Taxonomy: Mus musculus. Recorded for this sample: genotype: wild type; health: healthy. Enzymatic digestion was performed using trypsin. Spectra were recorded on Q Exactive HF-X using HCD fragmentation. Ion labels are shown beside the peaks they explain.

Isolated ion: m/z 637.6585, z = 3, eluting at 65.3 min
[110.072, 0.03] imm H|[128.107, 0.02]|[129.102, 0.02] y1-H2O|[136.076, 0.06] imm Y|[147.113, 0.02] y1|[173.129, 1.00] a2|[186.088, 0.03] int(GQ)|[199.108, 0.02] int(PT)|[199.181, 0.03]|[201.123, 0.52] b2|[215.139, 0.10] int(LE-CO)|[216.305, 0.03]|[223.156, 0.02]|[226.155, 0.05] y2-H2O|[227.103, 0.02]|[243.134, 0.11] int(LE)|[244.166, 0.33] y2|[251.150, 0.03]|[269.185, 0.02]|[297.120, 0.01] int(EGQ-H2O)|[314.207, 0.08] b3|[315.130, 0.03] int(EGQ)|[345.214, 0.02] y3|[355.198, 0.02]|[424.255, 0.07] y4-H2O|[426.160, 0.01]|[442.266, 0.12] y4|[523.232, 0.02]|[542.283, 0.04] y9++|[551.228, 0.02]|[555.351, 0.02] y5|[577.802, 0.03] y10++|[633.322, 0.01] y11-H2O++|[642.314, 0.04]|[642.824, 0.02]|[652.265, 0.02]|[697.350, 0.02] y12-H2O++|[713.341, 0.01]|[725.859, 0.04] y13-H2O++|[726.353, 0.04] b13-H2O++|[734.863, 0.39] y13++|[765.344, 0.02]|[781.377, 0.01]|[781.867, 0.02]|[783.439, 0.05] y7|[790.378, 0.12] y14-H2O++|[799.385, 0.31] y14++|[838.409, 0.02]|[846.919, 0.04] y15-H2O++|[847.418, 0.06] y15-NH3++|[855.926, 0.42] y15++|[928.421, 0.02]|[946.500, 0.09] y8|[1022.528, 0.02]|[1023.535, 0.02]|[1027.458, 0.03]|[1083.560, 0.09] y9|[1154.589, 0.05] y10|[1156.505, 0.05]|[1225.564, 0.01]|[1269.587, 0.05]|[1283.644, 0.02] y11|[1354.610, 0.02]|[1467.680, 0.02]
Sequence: SLLEGQEAHYNNLPTPK, 99%
Molecular formula: C84H131N23O28
Mass error: +0.1 ppm
Matched intensity: 87%
Bonds covered: 13 of 16
Protein match: Keratin, type I cytoskeletal 19 (Krt19, P19001)
Residues: 385-401
Precursor neutral mass: 1909.954 Da
Order not fixed by the main ion series: S1-L2, G5-Q6